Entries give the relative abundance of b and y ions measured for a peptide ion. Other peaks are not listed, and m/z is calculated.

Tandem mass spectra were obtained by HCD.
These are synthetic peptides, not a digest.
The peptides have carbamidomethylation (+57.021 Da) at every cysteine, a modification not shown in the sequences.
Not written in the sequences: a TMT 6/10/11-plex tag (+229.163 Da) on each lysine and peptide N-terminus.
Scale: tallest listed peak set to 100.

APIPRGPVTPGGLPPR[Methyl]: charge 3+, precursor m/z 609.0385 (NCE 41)
189.1346 68 y1+
286.1874 11 y2+
301.2073 96 b1+
354.2136 19 y7++
382.7527 31 b5++
383.2401 49 y3+
398.2601 20 b2+
404.7374 3 y8++
411.2634 7 b6++
496.3242 7 y4+
509.3240 9 b8++
511.3441 100 b3+
553.3456 9 y5+
559.8478 30 b9++
608.3742 3 b10++
610.3671 30 y6+
636.8849 11 b11++
657.8857 18 y13++
665.3956 96 b12++
707.4199 82 y7+
721.9377 44 b13++
762.9541 44 y15++
808.4676 16 y8+
1004.5887 11 y10+
1061.6102 26 y11+
1329.7841 6 b12+

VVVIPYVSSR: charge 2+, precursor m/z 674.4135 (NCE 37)
175.1190 36 y1+
262.1510 5 y2+
329.2386 74 b1+
349.1830 6 y3+
428.3070 59 b2+
448.2514 4 y4+
527.3754 91 b3+
611.3148 2 y5+
640.4595 100 b4+
708.3675 57 y6+
737.5123 2 b5+
821.4516 24 y7+
900.5756 19 b6+
920.5200 38 y8+
999.6440 4 b7+
1019.5884 73 y9+
1086.6760 1 b8+

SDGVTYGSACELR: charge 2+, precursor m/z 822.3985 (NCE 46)
175.1190 100 y1+
288.2030 72 y2+
317.2022 22 b1+
417.2456 8 y3+
432.2292 82 b2+
489.2506 59 b3+
577.2762 6 y4+
588.3190 47 b4+
648.3134 6 y5+
689.3668 42 b5+
735.3454 5 y6+
792.3669 7 y7+
852.4301 7 b6+
909.4515 11 b7+
955.4302 6 y8+
996.4836 7 b8+
1056.4779 4 y9+
1067.5206 3 b9+
1212.5677 14 y11+
1227.5513 1 b10+